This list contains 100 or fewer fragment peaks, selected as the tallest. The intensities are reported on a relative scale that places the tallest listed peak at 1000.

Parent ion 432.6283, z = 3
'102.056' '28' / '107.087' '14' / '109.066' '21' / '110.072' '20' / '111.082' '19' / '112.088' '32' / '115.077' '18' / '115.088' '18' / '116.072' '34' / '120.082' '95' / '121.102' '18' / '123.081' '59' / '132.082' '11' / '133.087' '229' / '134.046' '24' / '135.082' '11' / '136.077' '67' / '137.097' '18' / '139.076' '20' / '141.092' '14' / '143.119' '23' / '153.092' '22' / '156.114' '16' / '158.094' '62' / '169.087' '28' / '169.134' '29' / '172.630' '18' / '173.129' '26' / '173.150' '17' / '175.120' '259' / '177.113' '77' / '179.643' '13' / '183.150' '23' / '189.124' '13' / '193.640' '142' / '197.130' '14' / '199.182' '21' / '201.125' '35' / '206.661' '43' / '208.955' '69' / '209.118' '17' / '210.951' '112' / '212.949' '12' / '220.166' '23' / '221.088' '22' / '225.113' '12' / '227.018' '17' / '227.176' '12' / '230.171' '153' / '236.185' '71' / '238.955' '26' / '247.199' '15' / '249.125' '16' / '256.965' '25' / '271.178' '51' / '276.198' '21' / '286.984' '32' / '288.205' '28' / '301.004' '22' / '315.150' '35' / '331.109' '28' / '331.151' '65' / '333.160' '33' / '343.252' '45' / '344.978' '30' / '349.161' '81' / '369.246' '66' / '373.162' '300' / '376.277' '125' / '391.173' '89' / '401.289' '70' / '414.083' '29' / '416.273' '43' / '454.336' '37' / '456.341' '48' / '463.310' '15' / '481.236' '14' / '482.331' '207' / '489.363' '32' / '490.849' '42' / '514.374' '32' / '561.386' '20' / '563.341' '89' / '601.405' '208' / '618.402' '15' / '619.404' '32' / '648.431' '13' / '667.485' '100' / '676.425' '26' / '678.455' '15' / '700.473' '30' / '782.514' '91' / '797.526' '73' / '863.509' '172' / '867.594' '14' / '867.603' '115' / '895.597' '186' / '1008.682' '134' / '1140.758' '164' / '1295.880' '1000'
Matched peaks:
175.120,y1 +R
288.205,y2 +L
401.289,y3 +L
514.374,y4 +L
601.405,y5 +S
700.473,y6 +V
797.526,y7 +P
193.640,b1^2 +[+229.1629]-R
782.514,b5
895.597,b6 +L
1008.682,b7 +L
561.386,b8^2 +L
158.094,y1-17
271.178,y2-17
482.331,b2-17
678.455,b4-17
867.603,a6
1295.880,parent
112.088,immonium R-17
230.171,whole tag
Likeliest peptide: [+229.1629]-RLPVSLLLR
Confidence in the match: almost certain, 99%
Chemical formula: C57[13C]4H111N16[15N]O13; Calculated mass: 1294.8652 Da; Mass error: -1.6 ppm; Matched intensity: 46%; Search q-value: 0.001; From protein: Hypothetical membrane spanning protein (H16_B2181, Q0JZ61); Organism: Cupriavidus necator

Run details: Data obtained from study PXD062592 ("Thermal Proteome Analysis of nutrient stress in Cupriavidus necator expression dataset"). Sample source (organism): Cupriavidus necator H16. The study examines how Cupriavidus necator H16 responds to nitrogen limitation, which induces PHA bioplastic production. Cells were grown 48 h in minimal gluconate medium with full or limited ammonium. They were compared by expression proteomics and by TMT-labelled thermal proteome profiling of intact cells across a heat gradient. Proteolytic enzyme: trypsin. The data come from Q Exactive. These are deconvoluted peaks, so an ion of higher charge, the precursor included, can appear at its 1+ m/z.